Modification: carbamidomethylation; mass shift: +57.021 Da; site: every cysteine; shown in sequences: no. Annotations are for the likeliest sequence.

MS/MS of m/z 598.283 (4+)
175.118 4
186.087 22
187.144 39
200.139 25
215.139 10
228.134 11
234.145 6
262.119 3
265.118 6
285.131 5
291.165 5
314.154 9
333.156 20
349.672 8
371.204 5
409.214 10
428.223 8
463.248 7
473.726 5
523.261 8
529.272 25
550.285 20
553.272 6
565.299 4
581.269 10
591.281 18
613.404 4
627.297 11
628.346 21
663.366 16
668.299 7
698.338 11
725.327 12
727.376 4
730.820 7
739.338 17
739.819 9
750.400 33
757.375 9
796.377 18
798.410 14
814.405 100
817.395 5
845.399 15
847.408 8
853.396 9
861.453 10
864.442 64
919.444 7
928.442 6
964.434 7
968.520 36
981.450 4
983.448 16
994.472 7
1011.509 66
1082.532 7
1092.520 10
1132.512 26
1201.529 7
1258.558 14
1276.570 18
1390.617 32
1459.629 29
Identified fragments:
234.145 y2+ +SK
371.204 y3+ +H
428.223 y4+ +G
529.272 y5+ +T
628.346 y6+ +V
757.375 y7+ +E
814.405 y8+ +G
627.297 b5+
314.154 b5++
698.338 b6+ +A
349.672 b6++
845.399 b7+ +F
473.726 b8++ +T
1132.512 b10+ +AD
1276.570 b12+ +SG
1390.617 b13+ +N
739.338 b14++ +S
928.442 b8-H2O+
1201.529 b11-H2O+
1258.558 b12-H2O+
1459.629 b14-H2O+
730.820 b14-NH3++
Suggested sequence: ERFGHAFTADSGNSVGEVTGHSK
Estimated confidence: 99%
Also possible: none
PTMs: none
Chemical formula: C101H152N32O36
Monoisotopic mass: 2389.1047 Da
Share of listed intensity explained: 39%
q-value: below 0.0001
Taxon: Sordaria macrospora
Order not shown by the fragments: E1-H5, A9-D10, S11-G12, S22-K23
Further peaks fit a co-eluting peptide: NAFNSLSTAGSK (2+, m/z 598.80): b2+ 186.087, y3+ 291.165, b3+ 333.156, y5+ 463.248, y6+ 550.285, y7+ 663.366, y8+ 750.400, y9+ 864.442, y10+ 1011.509

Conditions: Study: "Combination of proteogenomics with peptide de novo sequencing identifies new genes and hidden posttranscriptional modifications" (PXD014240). Species: Sordaria macrospora. Sample details: strain: R19027 (wild type); genotype: wild type; genome: PRJNA391581; material: mycelium; time: 7 days; medium: BMM liquid medium; method: trypsin digestion, pH 8. The enzyme used for digestion was trypsin.